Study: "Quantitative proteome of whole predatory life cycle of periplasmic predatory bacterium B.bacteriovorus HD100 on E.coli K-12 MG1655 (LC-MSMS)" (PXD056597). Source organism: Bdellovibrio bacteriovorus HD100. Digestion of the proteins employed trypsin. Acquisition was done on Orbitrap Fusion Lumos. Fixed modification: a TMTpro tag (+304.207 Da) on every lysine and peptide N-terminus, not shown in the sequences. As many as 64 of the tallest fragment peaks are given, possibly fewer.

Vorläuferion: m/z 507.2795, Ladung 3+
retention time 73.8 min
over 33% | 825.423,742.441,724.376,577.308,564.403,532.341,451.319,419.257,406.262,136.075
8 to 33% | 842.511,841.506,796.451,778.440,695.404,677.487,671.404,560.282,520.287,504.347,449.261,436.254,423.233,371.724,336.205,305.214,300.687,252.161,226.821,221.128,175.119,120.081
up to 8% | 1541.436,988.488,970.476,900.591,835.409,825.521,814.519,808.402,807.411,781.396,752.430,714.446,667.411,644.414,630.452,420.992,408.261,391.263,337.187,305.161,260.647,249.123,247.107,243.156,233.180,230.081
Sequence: NIYTFGPTFR
Probability: 99%
PTMs: only the fixed ones
Precursor mass error: +0.7 ppm
Cleavages seen: 8 of 9
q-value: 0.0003
From protein: Asparagine--tRNA ligase (asnS, Q6MP15)
Position in protein: 273-282
Organism: Bdellovibrio bacteriovorus
Fragment matches: b2 532.34, b1 419.26, imm Y 136.08, y5 577.31, y7 825.42, y6 724.38, a2 504.35, imm F 120.08, y4 520.29, b3 695.40, b4-H2O 778.44, TF-CO internal 221.13, y5-NH3 560.28, y1 175.12, y3 423.23, b4 796.45, intact tag 305.21, y4++ 260.65, a3 667.41, y2-NH3 305.16, a1 391.26, y8-H2O 970.48, TF internal 249.12, y8 988.49, y7-H2O 807.41, y7-NH3 808.40
Probable second peptide in the scan: TPPAAVLLK, 3+, precursor 506.67. Ions: y1 451.32, y2 564.40, b4 671.40, y3 677.49, b5 742.44, b6 841.51